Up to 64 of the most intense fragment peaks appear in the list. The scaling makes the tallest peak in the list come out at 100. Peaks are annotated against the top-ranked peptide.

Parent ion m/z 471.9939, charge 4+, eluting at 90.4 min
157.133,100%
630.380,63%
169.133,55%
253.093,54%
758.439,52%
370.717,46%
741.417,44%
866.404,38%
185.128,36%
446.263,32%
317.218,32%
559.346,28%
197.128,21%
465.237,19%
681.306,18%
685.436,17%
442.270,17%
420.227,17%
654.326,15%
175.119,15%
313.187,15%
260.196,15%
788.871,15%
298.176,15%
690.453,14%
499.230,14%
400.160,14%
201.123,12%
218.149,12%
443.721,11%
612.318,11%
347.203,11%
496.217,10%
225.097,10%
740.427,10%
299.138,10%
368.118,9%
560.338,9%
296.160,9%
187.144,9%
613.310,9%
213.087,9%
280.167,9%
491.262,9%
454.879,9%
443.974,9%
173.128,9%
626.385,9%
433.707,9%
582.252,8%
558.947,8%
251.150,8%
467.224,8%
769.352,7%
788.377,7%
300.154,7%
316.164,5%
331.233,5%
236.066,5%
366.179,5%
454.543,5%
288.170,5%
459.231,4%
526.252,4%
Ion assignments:
* 260.196 = y2
* 420.227 = y3
* 491.262 = y4
* 654.326 = y5
* 769.352 = y6
* 866.404 = y7
* 433.707 = y7(2+)
* 681.306 = y11(2+)
* 454.543 = y11(3+)
* 788.377 = y13(2+)
* 558.947 = y14(3+)
* 443.721 = y15(4+)
* 443.974 = y15(4+)+i
Possible sequences:
  IPVTLHDDKPDYAC[Carbamidomethyl]LK	probable
Theoretical neutral mass: 1883.9451 Da | Bonds covered: 10 of 15 | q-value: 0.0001 | Source protein: Electron transfer flavoprotein-ubiquinone oxidoreductase (PA2953, Q9HZP5) | Protein positions: 417-432 | Organism: Pseudomonas aeruginosa | Observed mass: 1883.946 Da
Probably co-isolated: ALQAIEGLK [z=2] - b2 185.128, b3 313.187, y3 317.218, y4 446.263, y5 559.346, y6 630.380, y7 758.439

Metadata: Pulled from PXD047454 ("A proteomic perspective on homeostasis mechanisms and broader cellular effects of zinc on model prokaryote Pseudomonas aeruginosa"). Biological source: Pseudomonas aeruginosa PAO1. Digestion of the proteins employed trypsin. Instrument: Q Exactive.